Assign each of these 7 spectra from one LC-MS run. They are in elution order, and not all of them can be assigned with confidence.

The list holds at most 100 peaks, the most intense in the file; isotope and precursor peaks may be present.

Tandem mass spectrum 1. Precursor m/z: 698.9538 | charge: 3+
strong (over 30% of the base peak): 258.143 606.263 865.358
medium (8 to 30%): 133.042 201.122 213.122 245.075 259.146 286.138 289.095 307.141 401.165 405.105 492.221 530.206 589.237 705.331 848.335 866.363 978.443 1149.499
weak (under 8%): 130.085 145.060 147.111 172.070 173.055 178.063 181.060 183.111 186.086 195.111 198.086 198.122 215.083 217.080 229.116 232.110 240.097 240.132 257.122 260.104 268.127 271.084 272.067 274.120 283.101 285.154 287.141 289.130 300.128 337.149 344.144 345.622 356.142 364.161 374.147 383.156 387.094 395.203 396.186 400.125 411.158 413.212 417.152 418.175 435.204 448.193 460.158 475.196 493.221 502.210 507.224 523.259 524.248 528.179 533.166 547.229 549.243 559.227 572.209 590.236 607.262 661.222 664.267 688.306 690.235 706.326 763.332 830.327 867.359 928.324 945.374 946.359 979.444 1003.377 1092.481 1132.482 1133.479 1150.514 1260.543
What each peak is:
  258.14 a2
  606.26 y5
  865.36 y7
  307.14 y2
  492.22 y4
  705.33 y6
  201.12 int ID-CO
  286.14 b2
  289.10 int C(+57.02)Q
  401.17 b3
  133.04 C(cam) immonium
  405.11 int DEC(+57.02)
  589.24 y5-NH3
  978.44 y8
  866.36 y7 M+1
  1149.50 y10
  530.21 b4
  259.15 a2 M+1
  848.34 y7-NH3
  245.08 int DE
  607.26 y5 M+1
  232.11 int C(+57.02)V-CO
  300.13 int QGN
  418.18 y3-NH3
  145.06 a1
  289.13 y2-H2O
  533.17 int DEC(+57.02)Q
  417.15 int C(+57.02)QQ
  172.07 int GN
  688.31 y6-NH3
  979.44 y8 M+1
  1132.48 y10-NH3
  1092.48 y9
  387.09 int DEC(+57.02)-H2O
  260.10 int C(+57.02)V
  946.36 b7
  147.11 y1
  493.22 y4 M+1
  285.15 int GNL
  130.09 y1-NH3
  383.16 b3-H2O
  867.36 y7 M+2
  475.20 y4-NH3
  590.24 y5-NH3 M+1
  229.12 int ID
  217.08 int DE-CO
  413.21 int QGNL
  690.24 b5
  268.13 b2-H2O
  1133.48 y10-NH3 M+1
  186.09 int QG
  274.12 int LC(+57.02)
  257.12 int QQ
  502.21 a4
  1003.38 b8
  287.14 b2 M+1
  374.15 int C(+57.02)VN
  1260.54 y11-NH3
  173.06 b1
  460.16 int NGQC(+57.02)
Top candidate: (+57.02)-DIDEC(+57.02)QQGNLC(+57.02)VNGQC(+57.02)K, 0.85 / other, 0.15
Modifications: carbamidomethylation on the N-terminus, carbamidomethylation on C5, carbamidomethylation on C11 and carbamidomethylation on C16
Molecular formula: C80H131N27O33S3
Mass error: -8.1 ppm
Organism: Homo sapiens
Measured neutral mass: 2093.840 Da
Residues whose order the peaks leave open: G14-Q15

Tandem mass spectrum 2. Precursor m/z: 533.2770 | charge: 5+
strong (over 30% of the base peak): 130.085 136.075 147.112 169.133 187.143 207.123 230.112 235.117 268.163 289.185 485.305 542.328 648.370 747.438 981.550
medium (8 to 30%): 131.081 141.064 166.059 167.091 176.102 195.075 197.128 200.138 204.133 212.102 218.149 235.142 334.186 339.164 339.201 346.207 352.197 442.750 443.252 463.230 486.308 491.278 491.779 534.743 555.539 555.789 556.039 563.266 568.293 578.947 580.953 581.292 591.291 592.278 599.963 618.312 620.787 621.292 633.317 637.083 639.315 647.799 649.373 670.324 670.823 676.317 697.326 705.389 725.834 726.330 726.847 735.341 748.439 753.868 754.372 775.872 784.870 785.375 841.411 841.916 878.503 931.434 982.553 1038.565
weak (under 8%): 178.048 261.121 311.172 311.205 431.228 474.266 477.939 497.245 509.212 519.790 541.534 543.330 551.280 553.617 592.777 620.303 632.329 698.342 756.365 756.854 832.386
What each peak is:
  485.31 y5
  648.37 y6
  207.12 int PH-CO
  235.12 int PH
  130.09 y1-NH3
  747.44 y7
  147.11 y1
  289.19 y3
  981.55 y9
  136.08 Y immonium
  268.16 int PVA
  230.11 b2
  169.13 int PV-CO
  339.20 int PVAA
  491.28 y9²⁺
  218.15 y2
  649.37 y6 M+1
  486.31 y5 M+1
  197.13 int PV
  982.55 y9 M+1
  784.87 b13²⁺
  735.34 b12²⁺
  442.75 y8²⁺
  726.33 b12-H2O²⁺
  491.78 y9²⁺ M+1
  212.10 b2-H2O
  841.41 b14²⁺
  785.38 b13²⁺ M+1
  841.92 b14²⁺ M+1
  748.44 y7 M+1
  334.19 int PHV
  200.14 y2-H2O
  443.25 y8²⁺ M+1
  639.32 b16³⁺
  775.87 b13-H2O²⁺
  431.23 int YPVA
  261.12 int YP
  497.25 int PHVY
Top candidate: TQTIH(+57.02)STYSHQQVIPHVYPVAAK, 0.35 / TQTIHSTYSH(+57.02)QQVIPHVYPVAAK, 0.30 / other, 0.35
Too few site-determining ions to place the modification firmly.
Measured neutral mass: 2661.349 Da

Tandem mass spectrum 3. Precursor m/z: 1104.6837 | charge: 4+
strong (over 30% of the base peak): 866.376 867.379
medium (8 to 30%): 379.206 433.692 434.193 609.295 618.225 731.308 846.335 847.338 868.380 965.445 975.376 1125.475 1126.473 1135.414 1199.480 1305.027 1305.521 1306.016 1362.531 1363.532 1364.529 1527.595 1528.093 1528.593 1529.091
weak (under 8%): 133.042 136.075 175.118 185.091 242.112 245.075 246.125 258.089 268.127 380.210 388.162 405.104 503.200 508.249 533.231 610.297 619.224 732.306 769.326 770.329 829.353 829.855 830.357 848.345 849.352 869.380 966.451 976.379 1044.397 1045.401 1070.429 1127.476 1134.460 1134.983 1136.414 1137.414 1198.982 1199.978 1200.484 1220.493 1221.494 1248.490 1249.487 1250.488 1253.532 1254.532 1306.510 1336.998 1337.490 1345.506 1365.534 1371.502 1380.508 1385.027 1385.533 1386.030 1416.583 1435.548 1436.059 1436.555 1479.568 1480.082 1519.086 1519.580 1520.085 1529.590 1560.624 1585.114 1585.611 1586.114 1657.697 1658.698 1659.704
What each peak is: nothing assigned
Top candidate: unidentified
Measured neutral mass: 4414.706 Da

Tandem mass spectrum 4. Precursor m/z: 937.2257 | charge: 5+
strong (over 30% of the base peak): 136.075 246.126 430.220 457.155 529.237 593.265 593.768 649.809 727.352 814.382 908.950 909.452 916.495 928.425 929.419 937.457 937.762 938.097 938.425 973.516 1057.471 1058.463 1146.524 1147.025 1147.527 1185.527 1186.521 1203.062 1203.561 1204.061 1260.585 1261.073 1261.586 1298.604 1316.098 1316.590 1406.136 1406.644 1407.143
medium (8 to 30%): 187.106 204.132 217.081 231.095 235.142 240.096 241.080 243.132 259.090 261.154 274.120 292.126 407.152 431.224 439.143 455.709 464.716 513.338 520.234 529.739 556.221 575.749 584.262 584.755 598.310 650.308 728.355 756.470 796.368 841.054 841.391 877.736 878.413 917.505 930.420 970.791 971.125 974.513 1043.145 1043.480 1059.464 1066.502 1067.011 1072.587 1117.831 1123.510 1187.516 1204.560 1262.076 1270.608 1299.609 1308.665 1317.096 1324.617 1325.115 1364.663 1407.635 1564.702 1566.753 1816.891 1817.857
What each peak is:
  1185.53 b10
  727.35 b6
  430.22 b3
  529.24 b9²⁺
  928.43 b8
  593.27 b10²⁺
  1057.47 b9
  1406.64 y22²⁺ M+1
  973.52 y8
  1186.52 b10 M+1
  1406.14 y22²⁺
  136.08 Y immonium
  1203.56 y19²⁺ M+1
  1260.59 y20²⁺
  593.77 b10²⁺ M+1
  1203.06 y19²⁺
  1316.59 y21-NH3²⁺ M+1
  1407.14 y22²⁺ M+2
  649.81 b11²⁺
  1146.52 y18²⁺
  246.13 a2
  1147.03 y18²⁺ M+1
  814.38 b7
  1316.10 y21-NH3²⁺
  909.45 y15²⁺ M+1
  1298.60 b11
  1204.06 y19²⁺ M+2
  1147.53 y18²⁺ M+2
  908.95 y15²⁺
  241.08 int EE-H2O
  584.76 b10-NH3²⁺
  728.36 b6 M+1
  204.13 y1
  1407.64 y22²⁺ M+3
  1566.75 y13
  598.31 b5
  187.11 y1-NH3
  650.31 b11²⁺ M+1
  1187.52 b10 M+2
  259.09 int EE
  243.13 int IE
  407.15 int YQD
  1066.50 y17²⁺
  970.79 y23³⁺
  455.71 b8-H2O²⁺
  217.08 int ES
  1204.56 y19²⁺ M+3
  1324.62 y21²⁺
  584.26 b10-H2O²⁺
  796.37 b7-H2O
  529.74 b9²⁺ M+1
  1317.10 y21-NH3²⁺ M+2
  1299.61 b11 M+1
  261.15 y2
  292.13 int YQ
  431.22 b3 M+1
  974.51 y8 M+1
  464.72 b8²⁺
  1072.59 y9
  1816.89 y15
  1325.12 y21²⁺ M+1
  971.13 y23³⁺ M+1
  520.23 b9-H2O²⁺
  1067.01 y17²⁺ M+1
  1270.61 a11
  274.12 b2
  231.10 int ET
Top candidate: C(+57.02)IRPAESNEQIEETDVYQDLC(+57.02)WEHLSDEYVC(+57.02)SRPLVGK(+57.02), 0.60 / other, 0.40
Measured neutral mass: 4681.092 Da

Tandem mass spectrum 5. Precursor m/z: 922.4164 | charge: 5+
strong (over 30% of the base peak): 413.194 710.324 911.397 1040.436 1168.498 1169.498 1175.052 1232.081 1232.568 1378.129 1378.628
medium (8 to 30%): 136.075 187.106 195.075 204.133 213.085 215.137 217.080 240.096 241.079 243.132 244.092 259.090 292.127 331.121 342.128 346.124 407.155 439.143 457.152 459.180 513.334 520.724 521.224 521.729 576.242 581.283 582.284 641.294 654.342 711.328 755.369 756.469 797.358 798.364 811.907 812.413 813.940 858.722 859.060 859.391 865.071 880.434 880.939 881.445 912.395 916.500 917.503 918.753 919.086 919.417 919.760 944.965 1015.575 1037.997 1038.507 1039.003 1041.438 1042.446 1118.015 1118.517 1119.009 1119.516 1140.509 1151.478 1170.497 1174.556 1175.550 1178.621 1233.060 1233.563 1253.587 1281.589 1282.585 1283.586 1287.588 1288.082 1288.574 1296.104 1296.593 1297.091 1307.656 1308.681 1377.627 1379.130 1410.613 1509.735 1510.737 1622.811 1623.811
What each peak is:
  1168.50 b10
  710.32 b6
  1169.50 b10 M+1
  911.40 b8
  1378.13 y22²⁺ M+1
  1040.44 b9
  1175.05 y19²⁺ M+1
  1378.63 y22²⁺ M+2
  413.19 b3
  1232.08 y20²⁺
  136.08 Y immonium
  919.09 y22³⁺ M+1
  1281.59 b11
  1377.63 y22²⁺
  711.33 b6 M+1
  916.50 y8
  581.28 b5
  919.42 y22³⁺ M+2
  1041.44 b9 M+1
  1174.56 y19²⁺
  797.36 b7
  1118.52 y18²⁺ M+1
  912.40 b8 M+1
  918.75 y22³⁺
  1118.02 y18²⁺
  1288.08 y21-NH3²⁺ M+1
  1282.59 b11 M+1
  1170.50 b10 M+2
  1379.13 y22²⁺ M+3
  1509.74 y13
  520.72 b9²⁺
  1175.55 y19²⁺ M+2
  1287.59 y21-NH3²⁺
  880.43 y15²⁺
  1288.57 y21-NH3²⁺ M+2
  1510.74 y13 M+1
  241.08 int EE-H2O
  1015.58 y9
  407.16 int YQD
  521.22 b9²⁺ M+1
  243.13 int IE
  204.13 y2
  259.09 int EE
  1038.00 y17²⁺
  331.12 int ESN
  1038.51 y17²⁺ M+1
  513.33 y5
  880.94 y15²⁺ M+1
  1296.10 y21²⁺
  1622.81 y14
  1253.59 a11
  244.09 int NE
  1307.66 y11
  641.29 b11²⁺
  582.28 b5 M+1
  1039.00 y17²⁺ M+2
  217.08 int ES
  1178.62 y10
  654.34 y11²⁺
  755.37 y13²⁺
  292.13 int YQ
  798.36 b7 M+1
  1410.61 b12
  187.11 y2-NH3
  1623.81 y14 M+1
  917.50 y8 M+1
  944.97 y16²⁺
  1151.48 b10-NH3
  1042.45 b9 M+2
  756.47 y7
  1283.59 b11 M+2
  811.91 y14²⁺
  812.41 y14²⁺ M+1
  1140.51 a10
  576.24 b10-NH3²⁺
  521.73 b9²⁺ M+2
  215.14 int IE-CO
  459.18 int SNEQ
  346.12 int ETD
  881.45 y15²⁺ M+2
Top candidate: C(+39.99)IRPAESNEQIEETDVYQDLC(+57.02)WEHLSDEYVC(+57.02)SRPLVGK, 0.70 / other, 0.30
Measured neutral mass: 4607.046 Da

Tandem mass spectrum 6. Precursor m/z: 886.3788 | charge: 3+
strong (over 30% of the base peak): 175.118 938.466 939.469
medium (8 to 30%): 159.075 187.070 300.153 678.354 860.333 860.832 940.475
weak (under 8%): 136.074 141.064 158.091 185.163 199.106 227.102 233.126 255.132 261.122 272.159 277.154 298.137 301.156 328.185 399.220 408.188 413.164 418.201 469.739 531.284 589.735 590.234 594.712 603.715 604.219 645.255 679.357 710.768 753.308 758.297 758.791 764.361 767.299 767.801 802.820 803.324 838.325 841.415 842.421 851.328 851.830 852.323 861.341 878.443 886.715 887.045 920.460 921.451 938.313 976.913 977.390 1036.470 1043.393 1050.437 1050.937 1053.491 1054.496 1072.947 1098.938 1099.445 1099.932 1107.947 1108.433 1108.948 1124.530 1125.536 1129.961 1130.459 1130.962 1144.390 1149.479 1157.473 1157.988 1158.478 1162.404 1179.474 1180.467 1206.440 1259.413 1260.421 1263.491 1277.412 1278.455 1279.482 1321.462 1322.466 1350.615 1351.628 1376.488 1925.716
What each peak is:
  938.47 y7
  939.47 y7 M+1
  175.12 y1
  300.15 b3
  187.07 b2
  159.08 a2
  678.35 y5
  940.48 y7 M+2
  841.42 y6
  531.28 y4
  1350.62 y11
  1124.53 y9
  418.20 y3
  413.16 int PEAD
  921.45 y7-NH3
  408.19 int PYF
  1351.63 y11 M+1
  1130.46 y18²⁺ M+1
  679.36 y5 M+1
  1129.96 y18²⁺
  261.12 int PY
  1053.49 y8
  301.16 b3 M+1
  1130.96 y18²⁺ M+2
  920.46 y7-H2O
  272.16 a3
  233.13 int PY-CO
  764.36 int PYFIQD
  227.10 int PE
  1125.54 y9 M+1
  1036.47 y8-NH3
  136.07 Y immonium
  1206.44 b10
  399.22 b4
  469.74 y7²⁺
  199.11 int TP
  1054.50 y8 M+1
  158.09 y1-NH3
  1043.39 b9
  842.42 y6 M+1
  298.14 int PEA
Top candidate: DALVDFSEQYTPEADPYFIQDR plus a calcium ion in place of two protons (+37.947 Da), site not determined, 0.90
Organism: Homo sapiens
Measured neutral mass: 2656.115 Da

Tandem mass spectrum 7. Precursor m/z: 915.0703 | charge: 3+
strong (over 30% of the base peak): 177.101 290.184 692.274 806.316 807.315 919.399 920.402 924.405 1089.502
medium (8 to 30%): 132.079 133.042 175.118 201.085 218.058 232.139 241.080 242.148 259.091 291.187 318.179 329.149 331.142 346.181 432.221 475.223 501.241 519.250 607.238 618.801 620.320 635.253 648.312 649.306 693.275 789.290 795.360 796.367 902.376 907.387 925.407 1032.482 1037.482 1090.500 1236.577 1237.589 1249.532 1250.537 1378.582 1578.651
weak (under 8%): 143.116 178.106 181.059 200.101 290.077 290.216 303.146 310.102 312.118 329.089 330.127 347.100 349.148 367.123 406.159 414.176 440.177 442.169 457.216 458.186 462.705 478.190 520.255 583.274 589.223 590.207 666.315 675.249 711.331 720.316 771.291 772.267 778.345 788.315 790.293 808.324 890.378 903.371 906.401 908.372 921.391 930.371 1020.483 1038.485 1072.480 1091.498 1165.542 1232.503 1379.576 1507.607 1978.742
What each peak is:
  919.40 y8
  806.32 y7
  290.18 a2
  692.27 y6
  177.10 a1
  924.41 b7
  920.40 y8 M+1
  1089.50 y10
  807.32 y7 M+1
  789.29 y7-NH3
  432.22 b3
  519.25 b4
  1249.53 y11
  795.36 b6
  902.38 y8-NH3
  648.31 b5-H2O
  1037.48 b8
  925.41 b7 M+1
  1090.50 y10 M+1
  318.18 b2
  346.18 y3
  501.24 b4-H2O
  232.14 y2
  693.28 y6 M+1
  331.14 int C(+57.02)GI
  1236.58 b10
  201.09 int AE
  635.25 y5
  241.08 int EE-H2O
  259.09 int EE
  1250.54 y11 M+1
  475.22 y4
  1378.58 y12
  218.06 int C(+57.02)G
  1032.48 y9
  1578.65 y14
  133.04 C(cam) immonium
  242.15 int LQ
  291.19 a2 M+1
  796.37 b6 M+1
  1237.59 b10 M+1
  175.12 y1
  330.13 int AEE
  790.29 y7-NH3 M+1
  329.09 int EC(+57.02)G-H2O
  906.40 b7-H2O
  1038.49 b8 M+1
  458.19 int QAEE
  808.32 y7 M+2
  666.32 b5
  290.08 int EC(+57.02)
  1072.48 y10-NH3
  1507.61 y13
  1165.54 b9
  1232.50 y11-NH3
  200.10 int QA
  349.15 int NSF
  675.25 y6-NH3
  406.16 int FEE
  1091.50 y10 M+2
  347.10 int EC(+57.02)G
  178.11 a1 M+1
  1379.58 y12 M+1
  312.12 int AEE-H2O
  478.19 int NSFE
  457.22 y4-H2O
  520.26 b4 M+1
Top candidate: (+57.02)-FLNSFEELQAEEC(+57.02)GILNGC(+57.02)ENGR, 0.70 / other, 0.30
Measured neutral mass: 2742.189 Da

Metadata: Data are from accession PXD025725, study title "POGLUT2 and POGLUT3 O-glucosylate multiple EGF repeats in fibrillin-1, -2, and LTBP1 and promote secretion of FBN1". This sample is of Homo sapiens origin. Purified proteins reduced (TCEP/urea), alkylated with iodoacetamide, trypsin digested, ZipTip C18 desalted; nano-LC on EasySpray PepMap C18, 30 min gradient, Q Exactive positive mode, top-10 HCD DDA. Sample conditions: strain: HEK293T; material: recombinant protein purified from conditioned medium; genotype: wild type; protein: LTBP1. The protease used was trypsin. MS/MS on Q Exactive, fragmentation by HCD.